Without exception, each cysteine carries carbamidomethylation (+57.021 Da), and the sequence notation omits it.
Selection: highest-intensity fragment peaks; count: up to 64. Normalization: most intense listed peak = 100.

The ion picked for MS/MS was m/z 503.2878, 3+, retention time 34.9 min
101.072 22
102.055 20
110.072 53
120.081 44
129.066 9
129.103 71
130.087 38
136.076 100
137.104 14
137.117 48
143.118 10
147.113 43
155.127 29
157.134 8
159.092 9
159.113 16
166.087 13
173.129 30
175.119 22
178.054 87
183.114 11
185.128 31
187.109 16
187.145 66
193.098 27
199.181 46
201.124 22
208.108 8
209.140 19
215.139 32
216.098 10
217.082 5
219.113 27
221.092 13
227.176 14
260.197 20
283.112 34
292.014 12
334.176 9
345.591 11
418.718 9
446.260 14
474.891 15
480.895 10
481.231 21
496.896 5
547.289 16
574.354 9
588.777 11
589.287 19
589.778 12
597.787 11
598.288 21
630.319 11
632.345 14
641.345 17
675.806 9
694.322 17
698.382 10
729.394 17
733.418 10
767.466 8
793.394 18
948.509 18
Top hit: ILGYINTGK[Label:13C(6)15N(2)]QEGAK[Label:13C(6)15N(2)] (0.30)
Precursor neutral mass: 1506.842 Da
Matched peaks:
y1 155.127
y7 733.418
y9 948.509
y12^2+ 641.345
b2 227.176
y1-H2O 137.117
y2-NH3 209.140
y12-H2O^2+ 632.345
a2 199.181
immonium Q 101.072
immonium E 102.055
immonium Y 136.076

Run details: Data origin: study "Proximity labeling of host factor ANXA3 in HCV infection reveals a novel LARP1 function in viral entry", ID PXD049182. The study looks for host proteins near annexin A3 (ANXA3) in hepatitis C virus-infected hepatoma cells, using BioID2 proximity labeling with SILAC quantification. ANXA3-BioID2 or BioID2-only cells, HCV-infected or uninfected, were biotin-labeled. The sample: organism: Homo sapiens; hepatitis C virus; strain: Huh7.5; material: cell lysate streptavidin pull-down; extract: biotinylated proteins, streptavidin enrichment, in-gel trypsin digest. Protease: trypsin. The spectra come from Q Exactive, and fragmentation was by HCD.